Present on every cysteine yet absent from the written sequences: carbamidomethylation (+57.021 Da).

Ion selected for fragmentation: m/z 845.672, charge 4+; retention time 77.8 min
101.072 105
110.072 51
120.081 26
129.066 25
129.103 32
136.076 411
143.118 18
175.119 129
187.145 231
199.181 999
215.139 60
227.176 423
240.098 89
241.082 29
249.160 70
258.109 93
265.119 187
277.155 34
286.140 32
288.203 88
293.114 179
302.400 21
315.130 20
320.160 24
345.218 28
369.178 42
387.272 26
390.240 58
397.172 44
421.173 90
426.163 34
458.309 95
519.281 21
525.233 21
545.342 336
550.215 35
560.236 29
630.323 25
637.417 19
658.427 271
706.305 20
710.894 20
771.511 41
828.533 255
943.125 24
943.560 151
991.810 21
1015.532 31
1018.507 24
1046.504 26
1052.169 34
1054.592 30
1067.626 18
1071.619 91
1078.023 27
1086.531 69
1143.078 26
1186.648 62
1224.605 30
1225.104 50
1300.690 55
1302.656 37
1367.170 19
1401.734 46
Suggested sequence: IIYEQEGVYIHSSCGK[GG]TNDQDGLISGILR (high)
Chemical formula: C145H231N41O50S | Calculated mass: 3378.6514 Da | Cleavages seen: 20 of 28 | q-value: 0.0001
Peak identities: immonium Q 101.072, immonium H 110.072, immonium Y 136.076, y1 175.119, a2 199.181, b2 227.176, int. EQ-H2O 240.098, int. IY-CO 249.160, int. EQ 258.109, int. YE-CO 265.119, int. IY 277.155, int. EGV 286.140, y2 288.203, int. YE 293.114, int. QEG 315.130, int. GVY 320.160, b3 390.240, int. YEQ 421.173, y4 458.309, b4 519.281, y5 545.342, int. YEQE 550.215, y6 658.427, y7 771.511, y8 828.533, y9 943.560, y10-NH3 1054.592, y10 1071.619, y19-NH3 2+ 1078.023, y19 2+ 1086.531, y20 2+ 1143.078, y11 1186.648, y21 2+ 1224.605, y21 2+ iso1 1225.104, y12 1300.690, y23 2+ 1302.656, y24 2+ 1367.170, y13 1401.734

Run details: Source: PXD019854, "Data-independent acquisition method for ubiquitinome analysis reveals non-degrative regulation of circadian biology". The origin of the sample is Homo sapiens. Sample conditions: strain: U2OS; material: cells; treatment: MG132 (proteasome inhibitor); dose: 10 µM; time: 4 h; medium: DMEM with 10% fetal bovine serum; extract: diGly (K-ε-GG) antibody enrichment; fraction: pool P2. Proteolysis: trypsin. Mass spectrometer Q Exactive, fragmentation HCD.